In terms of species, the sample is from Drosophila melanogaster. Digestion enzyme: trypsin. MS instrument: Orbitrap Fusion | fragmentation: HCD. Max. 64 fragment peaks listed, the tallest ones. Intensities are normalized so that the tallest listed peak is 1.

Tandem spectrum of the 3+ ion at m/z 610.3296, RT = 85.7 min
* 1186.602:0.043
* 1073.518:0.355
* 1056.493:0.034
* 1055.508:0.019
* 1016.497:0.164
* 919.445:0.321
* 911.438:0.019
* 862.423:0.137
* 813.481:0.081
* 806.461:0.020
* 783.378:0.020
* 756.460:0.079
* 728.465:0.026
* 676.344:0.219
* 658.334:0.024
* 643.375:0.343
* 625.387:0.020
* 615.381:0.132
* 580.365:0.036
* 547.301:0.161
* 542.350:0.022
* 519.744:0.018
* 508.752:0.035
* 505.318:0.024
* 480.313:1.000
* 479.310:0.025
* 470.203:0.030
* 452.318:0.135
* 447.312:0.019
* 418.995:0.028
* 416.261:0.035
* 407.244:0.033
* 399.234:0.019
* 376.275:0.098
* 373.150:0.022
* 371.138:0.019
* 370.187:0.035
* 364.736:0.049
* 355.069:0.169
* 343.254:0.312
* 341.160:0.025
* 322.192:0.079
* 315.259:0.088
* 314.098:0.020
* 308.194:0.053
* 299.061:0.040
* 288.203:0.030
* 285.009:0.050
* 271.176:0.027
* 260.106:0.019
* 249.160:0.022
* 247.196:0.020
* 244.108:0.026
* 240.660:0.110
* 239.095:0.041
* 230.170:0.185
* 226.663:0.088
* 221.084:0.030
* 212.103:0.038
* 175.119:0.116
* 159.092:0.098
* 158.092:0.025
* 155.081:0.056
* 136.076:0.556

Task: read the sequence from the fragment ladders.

Since the precursor at m/z 610.3296 has charge 3+, its neutral mass is 1827.967 Da.

The y series goes from the C-terminus, and its starting value is water plus a proton (19.018):
y1 175.119: +156.101 = R
y2 288.203: +113.084 = L/I
y3 416.261: +128.058 = Q
y4 547.301: +131.040 = M
y5 676.344: +129.043 = E
y6 862.423: +186.079 = W
y7 919.445: +57.022 = G
y8 1016.497: +97.052 = P
y9 1073.518: +57.021 = G
y10 1186.602: +113.084 = L/I
From the last y ion to the intact peptide (MH+): 642.37 = a gap of unknown composition

The b ions, taken from the N-terminus, build up from a proton (1.007):
b1 343.254: +342.247 = L/I with the terminal +229.16
b2 480.313: +137.059 = H
b3 643.375: +163.062 = Y
b4 756.460: +113.085 = L/I
b5 813.481: +57.021 = G

The matched peptide is [TMT6plex]-LHYIGPGWEMQLR, calculated mass 1827.966 Da. The ladders do not distinguish L from I.

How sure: very high
Matched peaks: Imm-Y = 136.08, GP internal = 155.08, y1-NH3 = 158.09, Imm-W = 159.09, y1 = 175.12, GPG internal = 212.10, tag ion = 230.17, b2²⁺ = 240.66, GW internal = 244.11, MQ internal = 260.11, y2-NH3 = 271.18, y2 = 288.20, a1 = 315.26, b3²⁺ = 322.19, PGW internal = 341.16, b1 = 343.25, GWE internal = 373.15, y3-NH3 = 399.23, b5²⁺ = 407.24, y3 = 416.26, a2 = 452.32, PGWE internal = 470.20, b2 = 480.31, y8²⁺ = 508.75, y4 = 547.30, a3 = 615.38, b3 = 643.38, y5-H2O = 658.33, y5 = 676.34, a4 = 728.47, b4 = 756.46, b5 = 813.48, y6 = 862.42, y7 = 919.45, y8 = 1016.50, y9-H2O = 1055.51, y9-NH3 = 1056.49, y9 = 1073.52, y10 = 1186.60